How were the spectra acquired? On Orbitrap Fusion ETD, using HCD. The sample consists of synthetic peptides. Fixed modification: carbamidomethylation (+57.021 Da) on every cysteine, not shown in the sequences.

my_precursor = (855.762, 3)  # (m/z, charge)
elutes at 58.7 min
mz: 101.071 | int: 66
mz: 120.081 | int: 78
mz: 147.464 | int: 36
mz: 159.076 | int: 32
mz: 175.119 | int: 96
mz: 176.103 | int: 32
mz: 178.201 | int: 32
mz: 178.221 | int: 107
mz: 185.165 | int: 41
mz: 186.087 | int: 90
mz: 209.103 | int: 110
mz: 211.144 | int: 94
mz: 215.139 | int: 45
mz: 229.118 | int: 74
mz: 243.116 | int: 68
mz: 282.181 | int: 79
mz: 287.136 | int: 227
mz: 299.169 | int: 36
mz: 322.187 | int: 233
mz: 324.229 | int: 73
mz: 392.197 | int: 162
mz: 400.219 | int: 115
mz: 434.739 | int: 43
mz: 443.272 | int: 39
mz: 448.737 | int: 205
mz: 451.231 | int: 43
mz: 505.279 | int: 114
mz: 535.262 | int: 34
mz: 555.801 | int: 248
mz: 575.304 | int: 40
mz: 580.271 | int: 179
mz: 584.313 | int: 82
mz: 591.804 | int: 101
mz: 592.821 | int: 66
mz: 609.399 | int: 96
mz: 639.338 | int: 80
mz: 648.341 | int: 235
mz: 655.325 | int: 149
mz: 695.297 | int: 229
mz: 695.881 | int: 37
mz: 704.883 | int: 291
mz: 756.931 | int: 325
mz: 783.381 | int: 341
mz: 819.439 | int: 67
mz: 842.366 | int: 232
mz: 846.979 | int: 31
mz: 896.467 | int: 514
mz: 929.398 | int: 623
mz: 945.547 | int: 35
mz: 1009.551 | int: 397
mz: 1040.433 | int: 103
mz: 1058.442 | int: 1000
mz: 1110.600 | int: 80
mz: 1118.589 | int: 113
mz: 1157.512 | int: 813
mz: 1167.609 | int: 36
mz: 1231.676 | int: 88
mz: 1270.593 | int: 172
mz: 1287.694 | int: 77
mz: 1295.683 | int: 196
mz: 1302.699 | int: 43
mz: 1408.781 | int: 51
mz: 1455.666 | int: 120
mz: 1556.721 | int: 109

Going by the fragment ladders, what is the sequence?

For the precursor at m/z 855.762 in charge state 3+, the neutral mass is 2564.264 Da.

y ions read from the C-terminal end; the starting point is water plus a proton (19.018):
y1 175.119: +156.101 = R
y3 451.231: +276.112 = possibly E + F (order not shown)
y4 580.271: +129.040 = E
y5 695.297: +115.026 = D
y6 842.366: +147.069 = F
y7 929.398: +87.032 = S
y8 1058.442: +129.044 = E
y9 1157.512: +99.070 = V
y10 1270.593: +113.081 = L/I
y12 1455.666: +185.073 = possibly A + N, or G + Q (order not shown)
y13 1556.721: +101.055 = T
Between the last y ion and the whole peptide (MH+): 1008.55 = an unassigned stretch

b-ion series, N-terminus onward, starting at 1.007 (a proton):
b2 209.103: +208.096 = possibly A + H (order not shown)
b3 322.187: +113.084 = L/I
b 655.325: +333.138 = possibly F + W (order not shown)
b 783.381: +128.056 = Q
b 896.467: +113.086 = L/I
b 1009.551: +113.084 = L/I
b 1110.600: +101.049 = T
b 1167.609: +57.009 = G
b 1295.683: +128.074 = Q

These singly charged ions give only part of the sequence: <208.096>L<333.138>QLLTGQLVESFDE<276.112>R. L is written for L/I.

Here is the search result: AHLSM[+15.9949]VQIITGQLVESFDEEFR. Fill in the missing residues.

AH accounts for the 208.096 gap (calc. 208.096).
SM[+15.9949]V accounts for the 333.138 gap (calc. 333.136).
EF accounts for the 276.112 gap (calc. 276.111).
Calculated mass 2564.258 Da; observed 2564.264 Da.

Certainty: firm, 99%
Fragment assignments: 101.071 is immonium Q, 120.081 is immonium F, 159.076 is int TG, 175.119 is y1, 186.087 is int GQ, 209.103 is b2, 215.139 is int IT, 229.118 is int VE, 287.136 is int TGQ, 299.169 is int GQL, 322.187 is b3, 392.197 is b7^2+, 400.219 is int ITGQ, 448.737 is b8^2+, 451.231 is y3, 505.279 is b9^2+, 555.801 is b10^2+, 575.304 is b11-H2O^2+, 580.271 is y4, 584.313 is b11^2+, 639.338 is b12-H2O^2+, 648.341 is b12^2+, 655.325 is b6, 695.297 is y5, 695.881 is b13-H2O^2+, 704.883 is b13^2+, 783.381 is b7, 842.366 is y6, 896.467 is b8, 929.398 is y7, 945.547 is b9-CH4SO, 1009.551 is b9, 1040.433 is y8-H2O, 1058.442 is y8, 1110.600 is b10, 1157.512 is y9, 1167.609 is b11, 1231.676 is b12-CH4SO, 1270.593 is y10, 1295.683 is b12, 1455.666 is y12, 1556.721 is y13